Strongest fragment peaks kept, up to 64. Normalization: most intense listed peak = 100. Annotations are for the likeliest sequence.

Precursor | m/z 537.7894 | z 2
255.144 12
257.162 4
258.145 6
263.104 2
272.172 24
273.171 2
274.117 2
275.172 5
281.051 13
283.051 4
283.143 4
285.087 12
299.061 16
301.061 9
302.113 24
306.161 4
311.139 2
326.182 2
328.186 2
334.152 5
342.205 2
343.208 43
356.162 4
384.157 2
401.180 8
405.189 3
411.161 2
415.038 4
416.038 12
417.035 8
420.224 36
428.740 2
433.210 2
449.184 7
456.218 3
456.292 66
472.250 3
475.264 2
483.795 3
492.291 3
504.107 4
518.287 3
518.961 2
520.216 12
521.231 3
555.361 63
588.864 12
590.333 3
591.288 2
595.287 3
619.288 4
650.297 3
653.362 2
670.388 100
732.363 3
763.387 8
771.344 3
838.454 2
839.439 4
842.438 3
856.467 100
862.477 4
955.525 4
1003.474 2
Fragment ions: 255.144 y2-NH3; 272.172 y2; 274.117 WD-CO internal; 302.113 WD internal; 306.161 FW-CO internal; 326.182 y3-NH3; 328.186 DVL internal; 334.152 FW internal; 343.208 y3; 401.180 WDV internal; 405.189 b3; 420.224 y7-NH3^2; 428.740 y7^2; 449.184 FWD internal; 456.292 y4; 520.216 b4; 555.361 y5; 591.288 a5; 619.288 b5; 653.362 y6-NH3; 670.388 y6; 838.454 y7-H2O; 839.439 y7-NH3; 856.467 y7
Possible peptides:
* AFWDVLAPR (99%)
Modified residues: none | Chemical formula: C52H75N13O12 | Calculated monoisotopic mass: 1073.5658 Da | Mass error: -1.5 ppm | Intensity explained: 74% | Bonds covered: 6 of 8 | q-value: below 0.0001 | Taxon: Myxococcus xanthus | Precursor neutral mass: 1073.564 Da | Residues the ladder does not order: A1-F2, P8-R9

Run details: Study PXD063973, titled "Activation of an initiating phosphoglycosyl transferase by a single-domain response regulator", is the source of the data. The sample was taken from Myxococcus xanthus DK 1622. Conditions of this sample: strain: DK1622 background; material: cells. Digestion was done with trypsin. Measured on Orbitrap Exploris 480 (HCD).